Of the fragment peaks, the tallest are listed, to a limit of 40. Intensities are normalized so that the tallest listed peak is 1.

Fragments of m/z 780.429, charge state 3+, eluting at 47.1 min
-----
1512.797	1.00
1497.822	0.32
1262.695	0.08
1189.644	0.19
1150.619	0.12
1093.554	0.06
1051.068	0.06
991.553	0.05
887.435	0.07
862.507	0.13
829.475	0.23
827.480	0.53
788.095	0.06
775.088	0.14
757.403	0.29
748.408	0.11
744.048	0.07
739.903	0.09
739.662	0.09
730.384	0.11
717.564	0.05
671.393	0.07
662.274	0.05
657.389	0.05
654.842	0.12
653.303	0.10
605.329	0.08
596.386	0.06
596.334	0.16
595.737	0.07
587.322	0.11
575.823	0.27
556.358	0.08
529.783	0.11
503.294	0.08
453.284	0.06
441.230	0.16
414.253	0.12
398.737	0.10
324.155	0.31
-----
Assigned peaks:
m/z 324.16: internal-PPE
m/z 453.28: b5
m/z 575.82: b11^2
m/z 730.38: b14-H2O^2
m/z 827.48: b8
m/z 862.51: y8
m/z 991.55: y9
m/z 1150.62: b11
m/z 1189.64: y11
m/z 1512.80: y14
Best match: KPGAVFVQPPEPTEISPFSALK
Assignment confidence: tentative
Measured neutral mass: 2338.265 Da

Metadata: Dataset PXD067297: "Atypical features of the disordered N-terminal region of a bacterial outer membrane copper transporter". organism=Caulobacter vibrioides NA1000. Digest: trypsin. Measurements were performed with timsTOF Pro as the instrument.